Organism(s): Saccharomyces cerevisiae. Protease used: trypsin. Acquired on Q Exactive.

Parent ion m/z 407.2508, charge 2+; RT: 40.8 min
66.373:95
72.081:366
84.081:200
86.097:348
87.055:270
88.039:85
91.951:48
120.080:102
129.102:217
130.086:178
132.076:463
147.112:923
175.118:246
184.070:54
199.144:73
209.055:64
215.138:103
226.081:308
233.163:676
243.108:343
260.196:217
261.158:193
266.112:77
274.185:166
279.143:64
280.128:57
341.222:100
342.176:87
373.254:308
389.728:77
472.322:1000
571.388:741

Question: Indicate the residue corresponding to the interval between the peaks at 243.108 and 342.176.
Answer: The gap equals 99.068 and corresponds to valine (V), which has a residue mass of 99.068.

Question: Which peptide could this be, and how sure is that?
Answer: NQVVVVR - 0.99

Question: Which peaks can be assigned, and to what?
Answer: immonium V (72.081) | a1 (87.055) | y1 (175.118) | int VV (199.144) | b2-NH3 (226.081) | b2 (243.108) | y2 (274.185) | b3 (342.176) | y3 (373.254) | y4 (472.322) | y5 (571.388)

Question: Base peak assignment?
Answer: The m/z 472.322 peak is y4, meaning the last 4 residues (VVVR), charge 1+.